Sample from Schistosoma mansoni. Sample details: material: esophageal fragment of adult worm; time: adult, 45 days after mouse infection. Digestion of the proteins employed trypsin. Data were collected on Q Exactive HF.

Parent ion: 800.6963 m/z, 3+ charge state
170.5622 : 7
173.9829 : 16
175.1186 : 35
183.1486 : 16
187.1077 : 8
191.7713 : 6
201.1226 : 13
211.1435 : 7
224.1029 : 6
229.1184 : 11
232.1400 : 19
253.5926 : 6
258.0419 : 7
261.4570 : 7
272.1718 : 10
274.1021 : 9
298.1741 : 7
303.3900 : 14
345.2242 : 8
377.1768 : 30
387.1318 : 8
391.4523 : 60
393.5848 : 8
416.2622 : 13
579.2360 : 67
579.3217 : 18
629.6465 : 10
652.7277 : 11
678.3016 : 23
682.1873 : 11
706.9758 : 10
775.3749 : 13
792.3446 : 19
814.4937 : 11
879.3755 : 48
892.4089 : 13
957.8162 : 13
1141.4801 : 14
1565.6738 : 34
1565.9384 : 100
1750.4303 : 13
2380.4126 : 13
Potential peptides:
- LGINDAFC(+57.02)PLSADFSNVSDSDR, fairly high, 90%
PTMs: carbamidomethylation on C8 | Chemical formula: C101H154N28O38S | Monoisotopic mass: 2399.0700 Da | Matched intensity: 33% | Backbone bonds with an ion: 7 of 21 | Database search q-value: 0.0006 | Source protein: Serpin, putative (A0A3Q0KQJ9) | Position in protein: 293-314 | Order not shown by the fragments: L1-A12, D13-F14, S18-D19, S20-D21
Ion assignments: 175.1186 y1; 274.1021 SAD internal; 298.1741 PLS internal; 377.1768 y3; 579.2360 y5; 678.3016 y6; 792.3446 y7; 879.3755 y8; 1141.4801 y10